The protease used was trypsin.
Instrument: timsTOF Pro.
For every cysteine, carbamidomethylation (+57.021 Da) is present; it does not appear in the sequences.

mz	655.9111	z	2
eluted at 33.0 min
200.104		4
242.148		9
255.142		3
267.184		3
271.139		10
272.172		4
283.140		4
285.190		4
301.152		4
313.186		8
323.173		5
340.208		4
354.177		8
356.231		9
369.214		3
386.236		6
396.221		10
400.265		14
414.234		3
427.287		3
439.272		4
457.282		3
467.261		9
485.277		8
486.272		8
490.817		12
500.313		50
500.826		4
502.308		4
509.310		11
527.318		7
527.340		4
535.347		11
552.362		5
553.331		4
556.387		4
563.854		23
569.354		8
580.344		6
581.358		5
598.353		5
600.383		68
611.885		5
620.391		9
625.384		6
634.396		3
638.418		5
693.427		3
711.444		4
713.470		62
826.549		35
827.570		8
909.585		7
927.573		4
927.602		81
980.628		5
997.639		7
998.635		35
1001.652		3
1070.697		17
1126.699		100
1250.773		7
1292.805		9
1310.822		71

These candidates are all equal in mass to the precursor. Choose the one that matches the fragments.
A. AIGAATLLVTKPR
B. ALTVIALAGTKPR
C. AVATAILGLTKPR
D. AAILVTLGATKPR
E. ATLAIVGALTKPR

Result: A, AIGAATLLVTKPR.

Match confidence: high
Peak assignments: 1126.70 is y11, 927.60 is y8, 1310.82 is prec, 600.38 is y5, 713.47 is y6, 826.55 is y7, 998.64 is y9, 563.85 is y11++, 400.27 is y3, 490.82 is y9-H2O++, 535.35 is y10++, 242.15 is b3, 620.39 is y12++, 467.26 is b6-H2O, 313.19 is b4, 485.28 is b6, 909.59 is y8-H2O, 580.34 is b7-H2O, 598.35 is b7, 980.63 is y9-H2O, 611.89 is y12-NH3++, 200.10 is internal-GAA, 285.19 is a4, 301.15 is internal-GAAT, 711.44 is b8, 272.17 is y2, 255.14 is y2-NH3, 693.43 is b8-H2O